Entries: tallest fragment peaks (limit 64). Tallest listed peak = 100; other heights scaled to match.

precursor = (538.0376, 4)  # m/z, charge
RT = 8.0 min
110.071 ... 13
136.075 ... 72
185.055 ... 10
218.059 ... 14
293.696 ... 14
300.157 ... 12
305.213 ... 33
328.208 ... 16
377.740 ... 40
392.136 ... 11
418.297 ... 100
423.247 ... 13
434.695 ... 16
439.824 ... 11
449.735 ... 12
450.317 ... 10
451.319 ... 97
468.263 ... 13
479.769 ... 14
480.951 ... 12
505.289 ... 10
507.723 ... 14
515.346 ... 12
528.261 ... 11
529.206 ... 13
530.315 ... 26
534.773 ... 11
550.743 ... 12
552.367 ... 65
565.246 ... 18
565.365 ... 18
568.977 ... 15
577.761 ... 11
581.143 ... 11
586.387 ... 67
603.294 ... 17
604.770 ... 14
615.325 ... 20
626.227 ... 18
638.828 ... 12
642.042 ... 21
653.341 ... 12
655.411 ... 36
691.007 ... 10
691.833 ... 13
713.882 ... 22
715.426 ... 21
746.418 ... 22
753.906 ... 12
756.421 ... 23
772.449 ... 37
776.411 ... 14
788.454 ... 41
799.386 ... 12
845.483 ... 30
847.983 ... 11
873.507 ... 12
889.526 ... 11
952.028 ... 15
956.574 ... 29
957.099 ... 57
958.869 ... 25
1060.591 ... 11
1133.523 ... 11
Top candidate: [+304.2071]-LPAC[+57.0215]VVDC[+57.0215]GTGYTK[+304.2071] - 0.99
Molecular formula: C81[13C]14H155N19[15N]4O28S2 | Monoisotopic mass: 2148.1204 Da | Precursor mass error: +0.4 ppm | Bond coverage: 11 of 13 | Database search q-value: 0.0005 | Source protein: Actin-related protein 3 (ACTR3, P61158) | Observed mass: 2148.121 Da | Residues the ladder does not order: D7-G9
Fragment ions: 136.075 (imm. Y); 305.213 (tag ion); 418.297 (b_1); 451.319 (y_1); 515.346 (b_2); 552.367 (y_2); 586.387 (b_3); 603.294 (y_8^2); 715.426 (y_3); 746.418 (b_4); 772.449 (y_4); 845.483 (b_5); 873.507 (y_5)

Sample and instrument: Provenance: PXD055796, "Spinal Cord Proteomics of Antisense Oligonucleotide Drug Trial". Species: Homo sapiens. Experimental condition: run type: fraction series; material: spinal cord tissue; extract: high-pH reversed-phase peptide fraction; fraction: 06. Protease used: trypsin. Instrument used: Orbitrap Astral. Fragmentation used: HCD.